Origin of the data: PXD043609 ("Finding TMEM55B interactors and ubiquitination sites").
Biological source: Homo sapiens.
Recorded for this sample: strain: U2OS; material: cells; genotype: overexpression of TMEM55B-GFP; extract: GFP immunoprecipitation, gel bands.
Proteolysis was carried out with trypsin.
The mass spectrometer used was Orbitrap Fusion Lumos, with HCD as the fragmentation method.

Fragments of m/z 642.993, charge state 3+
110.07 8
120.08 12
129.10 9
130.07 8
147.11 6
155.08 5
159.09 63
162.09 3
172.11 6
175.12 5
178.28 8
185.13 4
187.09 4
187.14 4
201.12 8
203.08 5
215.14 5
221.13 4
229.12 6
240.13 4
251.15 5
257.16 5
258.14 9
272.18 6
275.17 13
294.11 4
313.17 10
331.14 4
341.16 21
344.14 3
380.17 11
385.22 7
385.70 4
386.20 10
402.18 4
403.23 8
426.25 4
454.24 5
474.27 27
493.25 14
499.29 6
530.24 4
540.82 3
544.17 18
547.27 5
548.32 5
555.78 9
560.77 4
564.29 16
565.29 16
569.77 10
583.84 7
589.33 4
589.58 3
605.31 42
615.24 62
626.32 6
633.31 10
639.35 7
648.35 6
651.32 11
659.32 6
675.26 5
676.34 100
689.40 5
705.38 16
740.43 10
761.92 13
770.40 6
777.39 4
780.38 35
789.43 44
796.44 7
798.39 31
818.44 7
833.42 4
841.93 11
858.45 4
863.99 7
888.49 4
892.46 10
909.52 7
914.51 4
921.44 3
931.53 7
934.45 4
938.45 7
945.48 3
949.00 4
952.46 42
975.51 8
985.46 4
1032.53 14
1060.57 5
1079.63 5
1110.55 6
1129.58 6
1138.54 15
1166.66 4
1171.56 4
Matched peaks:
| m/z | ion |
|---|---|
| 147.11 | y1 |
| 275.17 | y2 |
| 403.23 | y3 |
| 474.27 | y4 |
| 605.31 | y5 |
| 676.34 | y6 |
| 789.43 | y7 |
| 975.51 | y8 |
| 1032.53 | y9 |
| 1129.58 | y10 |
| 565.29 | y10(2+) |
| 380.17 | b3 |
| 493.25 | b4 |
| 564.29 | b5 |
| 651.32 | b6 |
| 798.39 | b7 |
| 952.46 | b9 |
| 1138.54 | b10 |
| 569.77 | b10(2+) |
| 626.32 | b11(2+) |
| 129.10 | y1-H2O |
| 257.16 | y2-H2O |
| 258.14 | y2-NH3 |
| 385.22 | y3-H2O |
| 386.20 | y3-NH3 |
| 659.32 | y6-NH3 |
| 633.31 | b6-H2O |
| 780.38 | b7-H2O |
| 934.45 | b9-H2O |
| 560.77 | b10-H2O(2+) |
| 1110.55 | a10 |
| 155.08 | internal PG |
| 185.13 | internal LA |
| 203.08 | internal AM |
| 251.15 | internal HL |
| 331.14 | internal MAQ |
| 341.16 | internal PGW |
| 402.18 | internal AMAQ |
| 454.24 | internal PGWL |
| 110.07 | imm. H |
| 120.08 | imm. F |
| 159.09 | imm. W |
Call: NQHLASFPGWLAMAQQK, 99%
Modified residues: none
Share of listed intensity explained: 63%
Species: Homo sapiens